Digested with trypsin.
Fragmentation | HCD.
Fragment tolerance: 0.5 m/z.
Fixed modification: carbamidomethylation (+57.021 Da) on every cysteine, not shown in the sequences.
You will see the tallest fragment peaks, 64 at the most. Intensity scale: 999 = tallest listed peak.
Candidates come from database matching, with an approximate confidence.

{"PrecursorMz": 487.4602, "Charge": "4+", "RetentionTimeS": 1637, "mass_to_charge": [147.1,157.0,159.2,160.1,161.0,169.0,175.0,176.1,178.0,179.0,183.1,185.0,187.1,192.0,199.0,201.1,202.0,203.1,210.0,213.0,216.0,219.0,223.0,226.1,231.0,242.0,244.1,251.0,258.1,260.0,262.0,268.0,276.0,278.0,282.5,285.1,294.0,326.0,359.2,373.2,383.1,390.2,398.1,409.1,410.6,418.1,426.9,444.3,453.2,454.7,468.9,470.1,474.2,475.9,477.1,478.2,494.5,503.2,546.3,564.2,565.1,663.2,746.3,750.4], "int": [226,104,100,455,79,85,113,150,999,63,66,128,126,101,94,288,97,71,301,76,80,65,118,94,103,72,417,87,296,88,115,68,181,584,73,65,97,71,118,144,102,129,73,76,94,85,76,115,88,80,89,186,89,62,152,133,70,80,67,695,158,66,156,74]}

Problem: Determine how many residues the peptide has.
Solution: A total of 17 residues.

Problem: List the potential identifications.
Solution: DDKHFGCSSYSVSSNEK
Confidence in the match: confident

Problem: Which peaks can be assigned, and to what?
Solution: y1 at 147.1, b2-H2O at 213.0, b2 at 231.0, y2-H2O at 258.1, y2 at 276.0, b3 at 359.2, y3-NH3 at 373.2, y3 at 390.2, b8 2+ at 474.2, y4 at 477.1, y5-H2O at 546.3, y5 at 564.2, y5 13C at 565.1, y6 at 663.2, y7 at 750.4

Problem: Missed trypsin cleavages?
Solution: Count: 1. Location: after K3.

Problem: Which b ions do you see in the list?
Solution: b2, b3 and b8.

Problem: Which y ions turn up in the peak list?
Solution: y1, y2, y3, y4, y5, y6 and y7.

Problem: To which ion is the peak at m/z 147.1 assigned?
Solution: Ion y1 is the peak at m/z 147.1: the last residue (K), charge 1+.